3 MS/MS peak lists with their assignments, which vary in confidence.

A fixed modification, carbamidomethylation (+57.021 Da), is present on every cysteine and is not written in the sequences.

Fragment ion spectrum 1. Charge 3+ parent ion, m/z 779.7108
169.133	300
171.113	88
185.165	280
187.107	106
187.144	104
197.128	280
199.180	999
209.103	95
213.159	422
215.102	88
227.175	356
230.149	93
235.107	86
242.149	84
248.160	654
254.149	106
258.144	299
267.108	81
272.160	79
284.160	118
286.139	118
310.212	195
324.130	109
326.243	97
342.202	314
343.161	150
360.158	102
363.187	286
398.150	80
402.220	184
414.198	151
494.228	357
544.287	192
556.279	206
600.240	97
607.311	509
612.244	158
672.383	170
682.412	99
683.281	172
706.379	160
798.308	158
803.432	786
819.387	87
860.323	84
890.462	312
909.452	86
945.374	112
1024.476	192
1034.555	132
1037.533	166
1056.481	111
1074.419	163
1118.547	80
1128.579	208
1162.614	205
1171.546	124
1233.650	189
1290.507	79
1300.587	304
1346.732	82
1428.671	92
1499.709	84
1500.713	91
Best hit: IIDVMEHADFEFSPVLMDTK
Certainty: 50%
Alternatives: LLDVMEHADFEFSPVLMDTK (prob. 50%)
Leucine and isoleucine cannot be told apart here.
Labelled peaks, taking the likeliest candidate: y2 248.160, y3 363.187, y4 494.228, y5 607.311, y6 706.379, y7 803.432, y7++ 402.220, y8 890.462, y9 1037.533, y12 1428.671, y13 1499.709, b2 227.175, b3 342.202, b8 909.452, b9 1024.476, b10 1171.546, b11 1300.587, y2-H2O 230.149, a2 199.180, internal PV-CO 169.133, internal VL-CO 185.165, internal DV-CO 187.107, internal PV 197.128, internal HA 209.103, internal VL 213.159, internal DV 215.102, internal FS 235.107, internal EH 267.108, internal SPV 284.160, internal PVL 310.212, internal HAD 324.130, internal VME 360.158, internal MEH 398.150, internal PVLMD 556.279, y13 iso1 1500.713

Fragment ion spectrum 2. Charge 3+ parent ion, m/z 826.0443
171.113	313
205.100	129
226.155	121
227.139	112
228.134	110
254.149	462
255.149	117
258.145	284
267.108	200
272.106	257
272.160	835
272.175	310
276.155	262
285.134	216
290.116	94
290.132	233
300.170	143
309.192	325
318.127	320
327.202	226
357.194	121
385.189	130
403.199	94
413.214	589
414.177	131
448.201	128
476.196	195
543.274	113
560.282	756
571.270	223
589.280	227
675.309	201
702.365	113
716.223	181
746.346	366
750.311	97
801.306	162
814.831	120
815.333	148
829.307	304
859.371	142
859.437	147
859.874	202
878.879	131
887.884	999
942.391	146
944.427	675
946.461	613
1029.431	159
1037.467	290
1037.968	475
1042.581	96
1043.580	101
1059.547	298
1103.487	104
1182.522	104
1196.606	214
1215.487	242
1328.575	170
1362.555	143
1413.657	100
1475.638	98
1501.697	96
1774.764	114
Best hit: IGTMWLGGCSGCHLSIADFHEK
Certainty: 99%
Alternatives: none
Elemental formula: C107H162N30O32S3; Theoretical neutral mass: 2475.1134 Da; Matched intensity: 76%; Species: Methanothermobacter thermautotrophicus; Order not fixed by the main ion series: I1-G2, G8-S10, G11-C12, E21-K22
Labelled peaks: y2 276.155, y3 413.214, y4 560.282, y5 675.309, y6 746.346, y7 859.437, y8 946.461, y9 1059.547, y10 1196.606, y12 1413.657, y15++ 859.371, y16 1774.764, y16++ 887.884, y17++ 944.427, y18++ 1037.467, b2 171.113, b3 272.160, b4 403.199, b5 589.280, b6 702.365, y2-H2O 258.145, y16-H2O++ 878.879, b3-H2O 254.149, b4-H2O 385.189, b5-H2O 571.270, internal LGG 228.134, internal HE 267.108, internal GTM-H2O 272.106, internal WL-CO 272.175, internal FH 285.134, internal GTM 290.116, internal MW-CO 290.132, internal WL 300.170, internal MW 318.127, internal WLG 357.194, internal FHE 414.177, internal GTMW 476.196, y15++ iso1 859.874, y18++ iso1 1037.968

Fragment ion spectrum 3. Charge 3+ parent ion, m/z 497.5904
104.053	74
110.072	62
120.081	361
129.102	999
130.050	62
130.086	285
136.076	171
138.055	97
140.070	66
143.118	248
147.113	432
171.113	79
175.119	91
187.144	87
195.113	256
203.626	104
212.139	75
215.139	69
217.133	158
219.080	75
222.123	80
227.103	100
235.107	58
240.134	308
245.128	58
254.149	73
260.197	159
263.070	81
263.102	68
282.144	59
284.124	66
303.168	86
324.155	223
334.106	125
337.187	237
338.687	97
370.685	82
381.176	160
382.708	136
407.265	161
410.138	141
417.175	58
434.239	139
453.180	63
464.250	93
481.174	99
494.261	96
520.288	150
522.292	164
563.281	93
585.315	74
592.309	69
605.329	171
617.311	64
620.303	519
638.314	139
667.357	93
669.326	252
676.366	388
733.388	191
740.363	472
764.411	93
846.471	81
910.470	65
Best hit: EKPPEGLAM(+15.99)DFIK
Certainty: 99%
Alternatives: none
Elemental formula: C67H107N15O21S; Theoretical neutral mass: 1489.7487 Da; Matched intensity: 79%; Species: Methanothermobacter thermautotrophicus; Order not fixed by the main ion series: E1-K2, P3-E5
Labelled peaks: y1 147.113, y2 260.197, y3 407.265, y4 522.292, y5 669.326, y6 740.363, y6++ 370.685, y8 910.470, y11++ 617.311, b6 638.314, y1-H2O 129.102, y1-NH3 130.086, y5-CH4SO 605.329, y6-CH4SO 676.366, y6-CH4SO++ 338.687, y8-CH4SO 846.471, y11-CH4SO++ 585.315, b2-H2O 240.134, b3-H2O 337.187, b4-H2O 434.239, b5-H2O 563.281, b5-H2O++ 282.144, b6-H2O 620.303, b7-H2O 733.388, internal GL-CO 143.118, internal GL 171.113, internal PP 195.113, internal AM(+15.99) 219.080, internal PE 227.103, internal DF-CO 235.107, internal M(+15.99)D 263.070, internal DF 263.102, internal PEG 284.124, internal PPE 324.155, internal AM(+15.99)D 334.106, internal PPEG 381.176, internal M(+15.99)DF 410.138, internal AM(+15.99)DF 481.174, internal PPEGL 494.261, imm. M 104.053, imm. F 120.081

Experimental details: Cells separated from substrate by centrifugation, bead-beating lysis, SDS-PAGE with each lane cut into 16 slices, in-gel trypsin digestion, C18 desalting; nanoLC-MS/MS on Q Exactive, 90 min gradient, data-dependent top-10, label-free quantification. Conditions of this sample: organism: SEM1b microbial consortium (Ruminiclostridium thermocellum, Coprothermobacter proteolyticus, Methanothermobacter thermautotrophicus and others); material: cells from culture; medium: spruce cellulose medium; time: 13 h. The peptides come from proteins digested with trypsin. Recorded with HCD fragmentation (instrument: Q Exactive).